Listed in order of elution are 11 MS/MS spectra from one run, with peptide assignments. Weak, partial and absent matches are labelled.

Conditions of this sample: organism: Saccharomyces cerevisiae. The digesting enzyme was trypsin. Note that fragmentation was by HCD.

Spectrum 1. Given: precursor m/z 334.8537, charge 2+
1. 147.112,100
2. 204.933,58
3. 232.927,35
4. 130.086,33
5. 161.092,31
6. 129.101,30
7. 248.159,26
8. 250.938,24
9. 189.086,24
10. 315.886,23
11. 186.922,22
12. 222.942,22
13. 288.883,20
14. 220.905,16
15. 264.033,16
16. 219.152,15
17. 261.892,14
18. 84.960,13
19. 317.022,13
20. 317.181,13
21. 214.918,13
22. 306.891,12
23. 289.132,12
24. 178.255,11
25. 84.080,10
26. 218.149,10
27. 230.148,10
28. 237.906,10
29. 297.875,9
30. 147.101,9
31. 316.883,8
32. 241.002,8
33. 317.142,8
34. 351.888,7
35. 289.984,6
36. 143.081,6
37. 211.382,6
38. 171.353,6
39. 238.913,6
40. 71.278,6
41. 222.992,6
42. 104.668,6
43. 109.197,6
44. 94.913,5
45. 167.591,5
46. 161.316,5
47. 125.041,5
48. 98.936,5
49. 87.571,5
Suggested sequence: unassigned

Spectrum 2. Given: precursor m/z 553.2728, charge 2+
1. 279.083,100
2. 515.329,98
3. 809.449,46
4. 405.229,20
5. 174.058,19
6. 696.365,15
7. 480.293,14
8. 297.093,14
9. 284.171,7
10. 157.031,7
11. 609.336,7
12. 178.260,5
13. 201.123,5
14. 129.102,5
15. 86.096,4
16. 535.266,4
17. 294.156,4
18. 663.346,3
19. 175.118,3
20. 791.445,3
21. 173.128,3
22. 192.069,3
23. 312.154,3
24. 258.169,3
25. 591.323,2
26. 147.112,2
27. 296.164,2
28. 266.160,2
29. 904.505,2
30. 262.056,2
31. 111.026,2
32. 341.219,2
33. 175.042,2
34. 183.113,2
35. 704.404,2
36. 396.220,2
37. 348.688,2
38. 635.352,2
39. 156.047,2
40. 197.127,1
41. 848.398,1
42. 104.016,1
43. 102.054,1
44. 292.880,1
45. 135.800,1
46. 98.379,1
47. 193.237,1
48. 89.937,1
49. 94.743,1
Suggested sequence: not identified

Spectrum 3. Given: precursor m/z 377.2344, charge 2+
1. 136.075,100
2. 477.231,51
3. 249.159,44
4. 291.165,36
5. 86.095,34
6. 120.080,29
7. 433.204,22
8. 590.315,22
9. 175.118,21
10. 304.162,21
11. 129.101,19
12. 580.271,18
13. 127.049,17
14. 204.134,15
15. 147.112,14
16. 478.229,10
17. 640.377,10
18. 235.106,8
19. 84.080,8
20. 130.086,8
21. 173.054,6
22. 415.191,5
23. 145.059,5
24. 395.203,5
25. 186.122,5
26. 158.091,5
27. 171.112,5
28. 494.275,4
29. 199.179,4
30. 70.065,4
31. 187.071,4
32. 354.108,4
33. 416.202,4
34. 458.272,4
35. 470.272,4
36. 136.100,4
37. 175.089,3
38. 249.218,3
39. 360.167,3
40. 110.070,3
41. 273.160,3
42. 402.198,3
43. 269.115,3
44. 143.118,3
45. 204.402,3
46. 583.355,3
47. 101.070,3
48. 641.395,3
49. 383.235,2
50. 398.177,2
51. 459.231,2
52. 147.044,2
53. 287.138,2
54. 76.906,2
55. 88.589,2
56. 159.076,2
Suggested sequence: LGISHVK
Match confidence: favoured
Alternatives: none close
What each peak is:
1. 136.075,100 "none"
2. 477.231,51 "none"
3. 249.159,44 "none"
4. 291.165,36 "none"
5. 86.095,34 "immonium L/I"
6. 120.080,29 "none"
7. 433.204,22 "none"
8. 590.315,22 "none"
9. 175.118,21 "none"
10. 304.162,21 "none"
11. 129.101,19 "y1-H2O"
12. 580.271,18 "none"
13. 127.049,17 "none"
14. 204.134,15 "none"
15. 147.112,14 "y1"
16. 478.229,10 "none"
17. 640.377,10 "y6"
18. 235.106,8 "none"
19. 84.080,8 "immonium K-NH3"
20. 130.086,8 "y1-NH3"
21. 173.054,6 "none"
22. 415.191,5 "none"
23. 145.059,5 "none"
24. 395.203,5 "none"
25. 186.122,5 "none"
26. 158.091,5 "none"
27. 171.112,5 "b2"
28. 494.275,4 "none"
29. 199.179,4 "none"
30. 70.065,4 "none"
31. 187.071,4 "none"
32. 354.108,4 "none"
33. 416.202,4 "none"
34. 458.272,4 "none"
35. 470.272,4 "y4"
36. 136.100,4 "none"
37. 175.089,3 "none"
38. 249.218,3 "none"
39. 360.167,3 "none"
40. 110.070,3 "immonium H"
41. 273.160,3 "none"
42. 402.198,3 "none"
43. 269.115,3 "none"
44. 143.118,3 "a2"
45. 204.402,3 "none"
46. 583.355,3 "y5"
47. 101.070,3 "none"
48. 641.395,3 "none"
49. 383.235,2 "y3"
50. 398.177,2 "none"
51. 459.231,2 "none"
52. 147.044,2 "none"
53. 287.138,2 "none"
54. 76.906,2 "none"
55. 88.589,2 "none"
56. 159.076,2 "none"

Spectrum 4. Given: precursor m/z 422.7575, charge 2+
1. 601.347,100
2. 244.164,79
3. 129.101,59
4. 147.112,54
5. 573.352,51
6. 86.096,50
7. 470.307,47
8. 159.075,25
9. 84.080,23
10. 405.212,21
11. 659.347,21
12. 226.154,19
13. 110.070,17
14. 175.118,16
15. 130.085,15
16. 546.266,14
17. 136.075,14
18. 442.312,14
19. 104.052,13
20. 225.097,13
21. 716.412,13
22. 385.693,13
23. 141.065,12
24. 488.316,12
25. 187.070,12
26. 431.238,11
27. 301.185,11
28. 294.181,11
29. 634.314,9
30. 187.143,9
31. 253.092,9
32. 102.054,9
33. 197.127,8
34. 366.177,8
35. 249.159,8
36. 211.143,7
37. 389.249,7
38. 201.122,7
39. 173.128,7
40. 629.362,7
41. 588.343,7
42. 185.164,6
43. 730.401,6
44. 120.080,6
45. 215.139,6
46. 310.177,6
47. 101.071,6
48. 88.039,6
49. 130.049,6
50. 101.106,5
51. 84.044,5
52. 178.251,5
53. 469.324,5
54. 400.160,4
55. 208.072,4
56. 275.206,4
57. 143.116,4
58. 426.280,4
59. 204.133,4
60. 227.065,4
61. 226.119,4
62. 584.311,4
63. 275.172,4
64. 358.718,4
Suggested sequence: not identified

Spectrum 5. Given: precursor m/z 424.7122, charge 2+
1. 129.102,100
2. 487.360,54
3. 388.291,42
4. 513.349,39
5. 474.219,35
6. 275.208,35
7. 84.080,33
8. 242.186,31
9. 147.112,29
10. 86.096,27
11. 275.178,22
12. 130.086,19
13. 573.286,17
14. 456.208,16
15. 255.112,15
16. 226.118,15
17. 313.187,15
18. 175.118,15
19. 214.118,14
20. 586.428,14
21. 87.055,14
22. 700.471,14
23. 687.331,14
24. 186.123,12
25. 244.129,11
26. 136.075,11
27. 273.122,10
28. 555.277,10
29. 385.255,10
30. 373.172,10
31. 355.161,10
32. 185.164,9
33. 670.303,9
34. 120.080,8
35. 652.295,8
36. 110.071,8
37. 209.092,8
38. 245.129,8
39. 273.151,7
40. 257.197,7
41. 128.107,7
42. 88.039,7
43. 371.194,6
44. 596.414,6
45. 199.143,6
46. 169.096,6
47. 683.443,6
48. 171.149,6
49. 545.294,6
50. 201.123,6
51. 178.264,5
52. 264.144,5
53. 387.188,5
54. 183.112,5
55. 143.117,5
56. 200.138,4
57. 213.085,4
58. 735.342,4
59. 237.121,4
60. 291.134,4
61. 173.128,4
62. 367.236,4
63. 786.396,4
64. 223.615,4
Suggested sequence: unassigned
Several fragments fit a peptide of similar m/z: DKETVNVVLKK, charge 3, m/z 424.92; its peaks: 147.11 (y1), 244.13 (b2), 275.21 (y2), 373.17 (b3), 388.29 (y3), 474.22 (b4), 487.36 (y4), 573.29 (b5), 586.43 (y5), 687.33 (b6), 700.47 (y6), 786.40 (b7)

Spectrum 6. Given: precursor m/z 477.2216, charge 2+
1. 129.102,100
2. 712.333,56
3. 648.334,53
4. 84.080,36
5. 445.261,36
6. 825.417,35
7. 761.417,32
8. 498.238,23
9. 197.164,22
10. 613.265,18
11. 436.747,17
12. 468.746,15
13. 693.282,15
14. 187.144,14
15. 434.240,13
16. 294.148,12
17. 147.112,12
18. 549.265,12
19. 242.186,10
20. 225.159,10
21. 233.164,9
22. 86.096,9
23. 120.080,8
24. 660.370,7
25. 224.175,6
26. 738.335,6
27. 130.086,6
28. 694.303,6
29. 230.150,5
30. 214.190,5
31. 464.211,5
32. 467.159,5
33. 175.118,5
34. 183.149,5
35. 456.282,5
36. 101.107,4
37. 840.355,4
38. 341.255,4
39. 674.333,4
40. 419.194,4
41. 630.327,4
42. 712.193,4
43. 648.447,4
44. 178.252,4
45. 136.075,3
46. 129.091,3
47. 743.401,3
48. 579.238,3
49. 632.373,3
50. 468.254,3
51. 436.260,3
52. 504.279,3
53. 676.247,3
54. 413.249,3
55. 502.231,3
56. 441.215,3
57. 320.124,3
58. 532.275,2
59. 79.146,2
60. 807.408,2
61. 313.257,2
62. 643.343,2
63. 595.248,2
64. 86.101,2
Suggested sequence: no peptide assigned

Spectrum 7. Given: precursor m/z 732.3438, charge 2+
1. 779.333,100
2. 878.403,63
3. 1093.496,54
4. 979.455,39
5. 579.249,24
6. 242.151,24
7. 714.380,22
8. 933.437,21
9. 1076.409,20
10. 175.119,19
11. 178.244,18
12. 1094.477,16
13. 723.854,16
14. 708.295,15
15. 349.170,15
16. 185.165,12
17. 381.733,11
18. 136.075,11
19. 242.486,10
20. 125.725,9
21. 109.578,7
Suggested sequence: AGLENTVAETEC[+71.0371]R
Match confidence: probable
Alternatives: none close
What each peak is:
1. 779.333,100 "y6"
2. 878.403,63 "y7"
3. 1093.496,54 "y9"
4. 979.455,39 "y8"
5. 579.249,24 "y4"
6. 242.151,24 "b3"
7. 714.380,22 "none"
8. 933.437,21 "none"
9. 1076.409,20 "none"
10. 175.119,19 "y1"
11. 178.244,18 "none"
12. 1094.477,16 "none"
13. 723.854,16 "none"
14. 708.295,15 "y5"
15. 349.170,15 "y2"
16. 185.165,12 "none"
17. 381.733,11 "none"
18. 136.075,11 "none"
19. 242.486,10 "none"
20. 125.725,9 "none"
21. 109.578,7 "none"

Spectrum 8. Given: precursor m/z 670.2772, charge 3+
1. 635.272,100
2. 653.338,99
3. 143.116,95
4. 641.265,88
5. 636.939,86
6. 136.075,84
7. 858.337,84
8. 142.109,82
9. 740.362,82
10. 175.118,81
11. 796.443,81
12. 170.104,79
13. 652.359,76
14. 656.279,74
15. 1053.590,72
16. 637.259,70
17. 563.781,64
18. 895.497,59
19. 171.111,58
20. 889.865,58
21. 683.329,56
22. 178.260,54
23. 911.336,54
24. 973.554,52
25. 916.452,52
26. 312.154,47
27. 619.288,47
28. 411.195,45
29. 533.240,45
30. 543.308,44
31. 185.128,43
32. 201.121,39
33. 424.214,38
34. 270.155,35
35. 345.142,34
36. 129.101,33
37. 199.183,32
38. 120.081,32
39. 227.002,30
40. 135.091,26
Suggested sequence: none found

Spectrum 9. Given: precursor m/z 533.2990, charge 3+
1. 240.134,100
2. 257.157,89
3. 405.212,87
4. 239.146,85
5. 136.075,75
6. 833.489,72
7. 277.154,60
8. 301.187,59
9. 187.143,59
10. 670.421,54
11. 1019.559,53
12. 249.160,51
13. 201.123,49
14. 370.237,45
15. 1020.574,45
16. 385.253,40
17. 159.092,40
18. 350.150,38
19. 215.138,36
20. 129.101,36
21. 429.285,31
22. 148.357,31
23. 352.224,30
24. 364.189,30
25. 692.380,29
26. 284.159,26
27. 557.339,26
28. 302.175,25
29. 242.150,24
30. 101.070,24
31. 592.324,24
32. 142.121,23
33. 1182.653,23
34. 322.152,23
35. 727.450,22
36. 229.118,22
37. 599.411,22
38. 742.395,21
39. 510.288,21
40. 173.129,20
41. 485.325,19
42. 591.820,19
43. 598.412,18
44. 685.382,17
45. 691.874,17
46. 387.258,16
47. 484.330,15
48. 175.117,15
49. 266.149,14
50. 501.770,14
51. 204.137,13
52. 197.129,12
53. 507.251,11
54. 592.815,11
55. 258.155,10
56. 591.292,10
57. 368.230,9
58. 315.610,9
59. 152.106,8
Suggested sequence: no peptide assigned

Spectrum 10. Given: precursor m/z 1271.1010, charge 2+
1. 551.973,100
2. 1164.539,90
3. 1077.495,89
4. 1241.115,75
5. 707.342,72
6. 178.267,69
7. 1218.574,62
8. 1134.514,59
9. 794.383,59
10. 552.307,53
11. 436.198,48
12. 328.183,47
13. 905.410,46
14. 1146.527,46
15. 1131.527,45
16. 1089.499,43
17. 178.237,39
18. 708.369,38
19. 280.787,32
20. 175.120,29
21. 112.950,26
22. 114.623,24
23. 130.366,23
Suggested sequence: no reliable match

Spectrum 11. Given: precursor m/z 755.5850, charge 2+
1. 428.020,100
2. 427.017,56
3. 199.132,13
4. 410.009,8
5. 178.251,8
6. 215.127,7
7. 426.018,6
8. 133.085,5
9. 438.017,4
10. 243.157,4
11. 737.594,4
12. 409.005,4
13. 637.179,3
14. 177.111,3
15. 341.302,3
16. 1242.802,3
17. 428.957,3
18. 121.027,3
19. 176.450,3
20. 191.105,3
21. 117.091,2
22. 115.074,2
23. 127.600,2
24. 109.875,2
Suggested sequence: unassigned